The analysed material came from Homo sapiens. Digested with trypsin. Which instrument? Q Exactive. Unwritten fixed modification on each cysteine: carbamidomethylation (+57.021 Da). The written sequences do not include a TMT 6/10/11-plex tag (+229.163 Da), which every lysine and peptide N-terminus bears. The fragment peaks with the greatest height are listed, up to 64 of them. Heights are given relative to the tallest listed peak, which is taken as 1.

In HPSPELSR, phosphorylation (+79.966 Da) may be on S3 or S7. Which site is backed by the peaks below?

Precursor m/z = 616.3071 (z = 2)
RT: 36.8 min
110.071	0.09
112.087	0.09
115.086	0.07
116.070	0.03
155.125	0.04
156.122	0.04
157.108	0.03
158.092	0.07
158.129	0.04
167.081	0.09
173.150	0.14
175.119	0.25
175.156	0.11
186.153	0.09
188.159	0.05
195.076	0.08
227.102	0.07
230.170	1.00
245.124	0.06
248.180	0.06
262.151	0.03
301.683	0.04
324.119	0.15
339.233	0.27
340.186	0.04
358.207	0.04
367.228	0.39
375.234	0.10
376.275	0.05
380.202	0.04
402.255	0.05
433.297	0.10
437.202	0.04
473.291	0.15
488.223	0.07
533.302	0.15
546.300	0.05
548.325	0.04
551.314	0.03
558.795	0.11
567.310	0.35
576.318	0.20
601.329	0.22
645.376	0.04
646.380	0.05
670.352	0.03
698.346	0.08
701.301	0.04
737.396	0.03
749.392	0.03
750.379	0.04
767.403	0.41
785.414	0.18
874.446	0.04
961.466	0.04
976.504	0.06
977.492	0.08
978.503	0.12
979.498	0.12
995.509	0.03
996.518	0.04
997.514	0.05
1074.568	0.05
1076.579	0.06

Ion evidence (y2 at 262.151, y3 at 375.234 and y5 at 601.329) fits S3, not S7. Result: site S3, HPS(ph)PELSR.

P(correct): 99%
Peaks accounted for: 110.07: immonium H, 112.09: immonium R-NH3, 157.11: y1-H2O, 158.09: y1-NH3, 175.12: y1, 230.17: whole tag, 245.12: y2-NH3, 262.15: y2, 339.23: a1, 340.19: internal-PEL, 358.21: y3-NH3, 367.23: b1, 375.23: y3, 380.20: b5-H3PO4^2+, 533.30: b3-H3PO4, 601.33: y5, 670.35: y6-H3PO4, 767.40: y7-H3PO4